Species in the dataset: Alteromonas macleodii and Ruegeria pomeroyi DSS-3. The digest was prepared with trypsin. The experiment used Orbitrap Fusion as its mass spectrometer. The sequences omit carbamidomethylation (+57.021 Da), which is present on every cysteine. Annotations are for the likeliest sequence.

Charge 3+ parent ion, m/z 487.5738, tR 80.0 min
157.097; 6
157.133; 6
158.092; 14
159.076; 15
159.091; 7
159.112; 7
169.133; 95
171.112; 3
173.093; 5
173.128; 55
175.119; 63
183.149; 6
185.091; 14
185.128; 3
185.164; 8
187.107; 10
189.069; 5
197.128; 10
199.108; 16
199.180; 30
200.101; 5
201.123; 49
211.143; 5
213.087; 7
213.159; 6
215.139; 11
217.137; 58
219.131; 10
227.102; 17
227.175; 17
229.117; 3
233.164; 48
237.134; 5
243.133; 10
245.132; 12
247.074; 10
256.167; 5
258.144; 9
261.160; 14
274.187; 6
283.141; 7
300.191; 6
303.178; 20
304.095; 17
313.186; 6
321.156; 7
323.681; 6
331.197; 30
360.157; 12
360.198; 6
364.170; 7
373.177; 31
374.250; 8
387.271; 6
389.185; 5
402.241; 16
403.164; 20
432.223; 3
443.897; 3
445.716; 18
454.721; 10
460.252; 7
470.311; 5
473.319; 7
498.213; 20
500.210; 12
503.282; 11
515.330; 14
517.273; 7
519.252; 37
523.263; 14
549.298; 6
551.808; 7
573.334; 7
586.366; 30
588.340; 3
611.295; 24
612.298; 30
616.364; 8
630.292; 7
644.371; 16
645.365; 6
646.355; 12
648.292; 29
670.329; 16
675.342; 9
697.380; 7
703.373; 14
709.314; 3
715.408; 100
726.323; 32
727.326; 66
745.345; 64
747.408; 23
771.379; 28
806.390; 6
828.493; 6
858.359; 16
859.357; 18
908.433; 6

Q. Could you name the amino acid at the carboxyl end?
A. Arginine (R)

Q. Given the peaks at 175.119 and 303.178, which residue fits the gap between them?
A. Between the peaks lies a gap of 128.059, matching glutamine (Q), for which the residue mass is 128.059.

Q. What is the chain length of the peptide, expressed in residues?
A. 13 residues.

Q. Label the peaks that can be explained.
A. y6 (745.345), y1 (175.119), a2 (173.128), b2 (201.123), y4 (519.252), y6++ (373.177), y5 (648.292), y2 (303.178), VGMD internal (403.164), GMD internal (304.095), y1-NH3 (158.092), MDI internal (360.157), y6-H2O++ (364.170), b3 (300.191), y3 (432.223)

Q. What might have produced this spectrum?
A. SLVGMDIPESEQR (prob. 99%)
Probable second peptide in the scan: LLMLTAPSK (2+), giving b2 (227.175), y3 (331.197), y5 (503.282), y6 (616.364), y7 (747.408)